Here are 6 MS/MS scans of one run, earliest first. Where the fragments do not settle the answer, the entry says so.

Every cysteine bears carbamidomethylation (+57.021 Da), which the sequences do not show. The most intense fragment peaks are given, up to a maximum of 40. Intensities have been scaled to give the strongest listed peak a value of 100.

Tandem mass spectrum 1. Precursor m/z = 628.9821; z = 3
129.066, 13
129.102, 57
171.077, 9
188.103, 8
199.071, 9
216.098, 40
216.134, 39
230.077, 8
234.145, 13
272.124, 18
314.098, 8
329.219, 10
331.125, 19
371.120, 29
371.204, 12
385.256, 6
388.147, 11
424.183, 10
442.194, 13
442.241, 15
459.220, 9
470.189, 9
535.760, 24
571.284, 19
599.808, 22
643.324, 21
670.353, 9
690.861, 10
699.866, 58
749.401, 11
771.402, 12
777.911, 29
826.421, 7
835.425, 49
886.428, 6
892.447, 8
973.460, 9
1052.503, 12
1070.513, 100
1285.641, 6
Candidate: TNDGVLSKPSDTVEAHSK
Est. probability: 99%
Bonds covered: 16 of 17; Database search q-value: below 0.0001
Marked peaks:
129.102: y1-H2O
188.103: a2
199.071: b2-NH3
216.098: b2
216.134: y2-H2O
230.077: internal ND
234.145: y2
272.124: internal DGV
314.098: b3-NH3
329.219: internal LSK
331.125: b3
371.120: b4-NH3
371.204: y3
388.147: b4
442.241: y4
470.189: b5-NH3
535.760: y10^2+
571.284: y5
599.808: y11^2+
643.324: y12^2+
670.353: y6
690.861: y13-H2O^2+
699.866: y13^2+
749.401: y14^2+
771.402: y7
777.911: y15^2+
826.421: y16-H2O^2+
835.425: y16^2+
886.428: y8
892.447: y17^2+
973.460: y9
1052.503: y10-H2O
1070.513: y10
1285.641: y12

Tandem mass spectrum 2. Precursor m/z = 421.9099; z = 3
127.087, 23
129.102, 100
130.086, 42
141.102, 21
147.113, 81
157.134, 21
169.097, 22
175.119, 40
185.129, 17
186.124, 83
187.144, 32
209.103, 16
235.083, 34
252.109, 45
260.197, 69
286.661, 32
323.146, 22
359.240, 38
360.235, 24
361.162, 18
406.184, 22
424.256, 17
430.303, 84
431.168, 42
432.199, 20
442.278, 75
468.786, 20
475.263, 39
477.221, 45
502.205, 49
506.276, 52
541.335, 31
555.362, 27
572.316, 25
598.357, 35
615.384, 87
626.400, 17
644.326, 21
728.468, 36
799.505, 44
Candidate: NVNHAIGQGLLK
Est. probability: 50%
Could also be: NVNHALGQGLLK (50%)
Marked peaks for the leading candidate:
129.102: y1-H2O
130.086: y1-NH3
147.113: y1
157.134: internal AI-CO
185.129: internal AI
186.124: a2
187.144: y3^2+
209.103: internal HA
252.109: internal NH
260.197: y2
323.146: internal NHA
430.303: y4
468.786: y9^2+
541.335: y5-NH3
598.357: y6-NH3
615.384: y6
728.468: y7
799.505: y8

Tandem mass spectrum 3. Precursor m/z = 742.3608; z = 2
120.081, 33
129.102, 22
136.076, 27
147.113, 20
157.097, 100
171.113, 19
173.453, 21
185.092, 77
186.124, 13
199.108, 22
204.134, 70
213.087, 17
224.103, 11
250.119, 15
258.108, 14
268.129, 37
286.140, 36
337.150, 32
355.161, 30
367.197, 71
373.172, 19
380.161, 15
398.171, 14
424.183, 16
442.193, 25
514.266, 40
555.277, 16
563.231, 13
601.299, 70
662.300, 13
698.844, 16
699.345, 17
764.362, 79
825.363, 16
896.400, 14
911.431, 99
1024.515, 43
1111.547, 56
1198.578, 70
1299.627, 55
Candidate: SPTSSLFYSFYGK
Est. probability: 99%
Bonds covered: 12 of 12; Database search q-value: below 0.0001
Marked peaks:
120.081: Imm-F
129.102: y1-H2O
136.076: Imm-Y
147.113: y1
157.097: a2
171.113: internal PT-CO
185.092: b2
186.124: y2-H2O
199.108: internal PT
204.134: y2
268.129: b3-H2O
286.140: b3
355.161: b4-H2O
367.197: y3
373.172: b4
380.161: internal FYS-H2O
398.171: internal FYS
442.193: b5-H2O
514.266: y4
555.277: b6-H2O
601.299: y5
698.844: y12^2+
699.345: y12^2+ M+1
764.362: y6
911.431: y7
1024.515: y8
1111.547: y9
1198.578: y10
1299.627: y11

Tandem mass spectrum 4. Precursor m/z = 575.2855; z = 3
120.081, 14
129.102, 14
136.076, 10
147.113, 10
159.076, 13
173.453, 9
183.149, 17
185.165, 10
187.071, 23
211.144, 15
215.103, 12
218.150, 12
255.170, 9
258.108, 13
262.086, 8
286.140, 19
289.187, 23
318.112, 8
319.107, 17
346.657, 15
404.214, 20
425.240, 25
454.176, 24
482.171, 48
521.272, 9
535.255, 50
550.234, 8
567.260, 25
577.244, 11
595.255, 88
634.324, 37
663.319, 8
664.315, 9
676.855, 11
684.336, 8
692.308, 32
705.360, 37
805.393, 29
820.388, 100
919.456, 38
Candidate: CTGYIPLVDAVMDAAK
Est. probability: 99%
Bonds covered: 14 of 15; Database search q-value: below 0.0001
Marked peaks:
129.102: y1-H2O
136.076: Imm-Y
147.113: y1
159.076: internal TG
183.149: internal IP-CO
187.071: internal DA
211.144: internal IP
215.103: internal VD
218.150: y2
258.108: internal DAA
262.086: b2
286.140: internal VDA
289.187: y3
318.112: internal MDA
319.107: b3
404.214: y4
425.240: internal PLVD
454.176: a4
482.171: b4
535.255: y5
567.260: a5
577.244: b5-H2O
595.255: b5
634.324: y6
664.315: a6
692.308: b6
705.360: y7
805.393: b7
820.388: y8
919.456: y9

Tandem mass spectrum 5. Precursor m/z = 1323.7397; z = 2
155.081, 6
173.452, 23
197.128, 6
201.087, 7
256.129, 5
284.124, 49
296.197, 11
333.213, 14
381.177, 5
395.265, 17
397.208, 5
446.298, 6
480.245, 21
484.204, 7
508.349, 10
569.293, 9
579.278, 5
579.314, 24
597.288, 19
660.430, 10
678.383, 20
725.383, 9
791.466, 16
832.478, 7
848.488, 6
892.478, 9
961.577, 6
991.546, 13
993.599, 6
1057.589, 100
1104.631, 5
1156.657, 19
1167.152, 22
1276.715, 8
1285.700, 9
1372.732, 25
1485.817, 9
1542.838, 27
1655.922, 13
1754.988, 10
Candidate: EALPGEPVVVLGLSEVPGAGDTLISVK
Est. probability: 99%
Bonds covered: 15 of 26; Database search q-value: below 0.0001
Marked peaks:
155.081: internal PG
197.128: internal PV
201.087: b2
284.124: internal PGE
296.197: internal PVV
333.213: y3
381.177: internal PGEP
395.265: internal PVVV
397.208: internal LPGE
446.298: y4
480.245: internal PGEPV
508.349: internal PVVVL
569.293: a6
579.278: b6-H2O
579.314: internal PGEPVV
597.288: b6
660.430: y6
832.478: y8
892.478: b9
991.546: b10
1057.589: y11
1104.631: b11
1156.657: y12
1167.152: y24^2+
1285.700: y13
1372.732: y14
1485.817: y15
1542.838: y16
1655.922: y17
1754.988: y18

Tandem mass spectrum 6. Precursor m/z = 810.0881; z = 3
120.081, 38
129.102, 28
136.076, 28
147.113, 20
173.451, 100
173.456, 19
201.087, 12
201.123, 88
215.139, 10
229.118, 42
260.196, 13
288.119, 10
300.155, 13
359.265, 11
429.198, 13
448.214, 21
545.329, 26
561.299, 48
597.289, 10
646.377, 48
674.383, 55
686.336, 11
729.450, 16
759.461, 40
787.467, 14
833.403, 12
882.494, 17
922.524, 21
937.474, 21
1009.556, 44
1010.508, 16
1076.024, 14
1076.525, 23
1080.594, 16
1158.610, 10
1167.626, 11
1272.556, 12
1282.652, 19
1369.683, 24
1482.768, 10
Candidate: DIAESVAFLLSDSASYITGEVLK
Est. probability: 99%
Bonds covered: 18 of 22; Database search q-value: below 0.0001
Marked peaks:
120.081: Imm-F
129.102: y1-H2O
136.076: Imm-Y
147.113: y1
201.087: internal AE
201.123: a2
215.139: internal IT
229.118: b2
260.196: y2
288.119: internal AES
300.155: b3
359.265: y3
429.198: b4
545.329: y5
597.289: b6-H2O
646.377: y6
686.336: b7
759.461: y7
833.403: b8
922.524: y8
1009.556: y9
1080.594: y10
1167.626: y11
1282.652: y12
1369.683: y13
1482.768: y14

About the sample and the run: The study covers Sulfurospirillum multivorans and Sulfurospirillum cavolei NBRC 109482. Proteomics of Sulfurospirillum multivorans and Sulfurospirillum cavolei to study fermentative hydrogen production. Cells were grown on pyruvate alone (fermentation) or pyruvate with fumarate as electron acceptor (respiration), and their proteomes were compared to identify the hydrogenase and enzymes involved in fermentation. Sample conditions: material: cells; extract: crude extract, short SDS gel cleanup. Proteins were subjected to digestion with trypsin. Spectra were recorded on Orbitrap Fusion using HCD fragmentation.